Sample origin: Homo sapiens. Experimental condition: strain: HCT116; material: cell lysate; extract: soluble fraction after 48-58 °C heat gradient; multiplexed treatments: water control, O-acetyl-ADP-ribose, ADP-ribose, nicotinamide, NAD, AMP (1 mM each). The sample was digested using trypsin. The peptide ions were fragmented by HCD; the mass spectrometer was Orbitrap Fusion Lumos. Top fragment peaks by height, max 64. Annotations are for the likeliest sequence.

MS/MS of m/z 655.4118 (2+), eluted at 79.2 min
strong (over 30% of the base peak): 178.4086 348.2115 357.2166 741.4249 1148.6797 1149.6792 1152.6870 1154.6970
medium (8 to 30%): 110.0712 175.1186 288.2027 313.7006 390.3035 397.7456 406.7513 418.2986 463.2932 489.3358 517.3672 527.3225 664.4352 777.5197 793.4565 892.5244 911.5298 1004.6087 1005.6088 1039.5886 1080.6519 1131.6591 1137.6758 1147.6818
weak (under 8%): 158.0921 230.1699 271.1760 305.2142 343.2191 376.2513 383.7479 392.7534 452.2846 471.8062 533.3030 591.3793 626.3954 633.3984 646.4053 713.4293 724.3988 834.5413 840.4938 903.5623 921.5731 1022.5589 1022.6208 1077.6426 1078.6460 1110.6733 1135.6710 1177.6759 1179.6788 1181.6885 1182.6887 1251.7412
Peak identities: 175.1186 = y1 +R; 288.2027 = y2 +L; 533.3030 = y5 +GST; 793.4565 = y7 +FL; 892.5244 = y8 +V; 418.2986 = b1 +[TMTpro]-L; 517.3672 = b2 +V; 664.4352 = b3 +F; 777.5197 = b4 +L; 834.5413 = b5 +G; 921.5731 = b6 +S; 1022.6208 = b7 +T; 158.0921 = y1-NH3; 271.1760 = y2-NH3; 903.5623 = b6-H2O; 1004.6087 = b7-H2O; 390.3035 = a1; 646.4053 = p-H2O(2+); 305.2142 = tag ion; 1005.6088 = b7-H2O iso1
Interpretation: [TMTpro]-LVFLGSTLR
P(correct): 0.99
Next best: none in contention
Modifications: a TMTpro tag on the N-terminus | Monoisotopic mass: 1308.8090 Da | Intensity explained: 22% | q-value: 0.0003 | From protein: A-kinase anchor protein 13 (AKAP13, Q12802) | Position in protein: 34-42 | Species: Homo sapiens | Measured neutral mass: 1308.809 Da | Residues whose order the peaks leave open: none